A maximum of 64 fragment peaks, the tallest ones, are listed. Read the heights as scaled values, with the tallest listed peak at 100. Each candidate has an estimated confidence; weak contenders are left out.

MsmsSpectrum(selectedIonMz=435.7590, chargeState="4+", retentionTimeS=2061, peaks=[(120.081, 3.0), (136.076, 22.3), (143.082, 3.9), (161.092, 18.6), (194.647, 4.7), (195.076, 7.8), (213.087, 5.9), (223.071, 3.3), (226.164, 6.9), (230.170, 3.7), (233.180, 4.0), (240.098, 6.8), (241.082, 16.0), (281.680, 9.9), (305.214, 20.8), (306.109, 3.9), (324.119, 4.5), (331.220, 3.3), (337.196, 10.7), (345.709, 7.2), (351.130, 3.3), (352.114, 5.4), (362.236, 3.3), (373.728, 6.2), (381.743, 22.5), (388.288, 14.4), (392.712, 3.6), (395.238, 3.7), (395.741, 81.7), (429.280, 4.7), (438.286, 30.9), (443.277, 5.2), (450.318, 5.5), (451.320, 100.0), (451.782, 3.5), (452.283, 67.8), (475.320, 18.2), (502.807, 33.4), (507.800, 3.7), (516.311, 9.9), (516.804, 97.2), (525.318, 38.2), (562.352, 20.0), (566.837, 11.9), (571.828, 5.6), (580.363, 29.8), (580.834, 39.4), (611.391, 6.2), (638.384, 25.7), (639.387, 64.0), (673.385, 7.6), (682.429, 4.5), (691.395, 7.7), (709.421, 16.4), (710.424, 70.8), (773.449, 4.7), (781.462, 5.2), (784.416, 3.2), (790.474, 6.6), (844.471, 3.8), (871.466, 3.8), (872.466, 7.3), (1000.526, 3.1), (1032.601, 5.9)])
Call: [TMTpro]-RVTELEQEK[TMTpro]
How sure: 99%
Mods: a TMTpro tag on the N-terminus and a TMTpro tag on K9; Calculated monoisotopic mass: 1739.0074 Da; Error: -0.3 ppm; Bond coverage: 6 of 8; Measured neutral mass: 1739.007 Da; Residues whose order the peaks leave open: R1-T3
Fragment matches: 451.320 y1, 226.164 y1^2+, 580.363 y2, 331.220 b3^2+, 790.474 b4, 395.741 b4^2+, 452.283 b5^2+, 1032.601 b6, 516.804 b6^2+, 580.834 b7^2+, 562.352 y2-H2O, 281.680 y2-H2O^2+, 691.395 y3-NH3, 345.709 y3-H2O^2+, 773.449 b4-NH3, 443.277 b5-H2O^2+, 507.800 b6-H2O^2+, 571.828 b7-H2O^2+, 305.214 intact tag

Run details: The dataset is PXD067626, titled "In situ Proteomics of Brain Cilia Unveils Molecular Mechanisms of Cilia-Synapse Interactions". In terms of species, the sample is from Mus musculus. Conditions of this sample: extract: streptavidin-enriched biotinylated proteins; fraction: fraction 4. Digestion protease: trypsin. The experiment used HCD for fragmentation.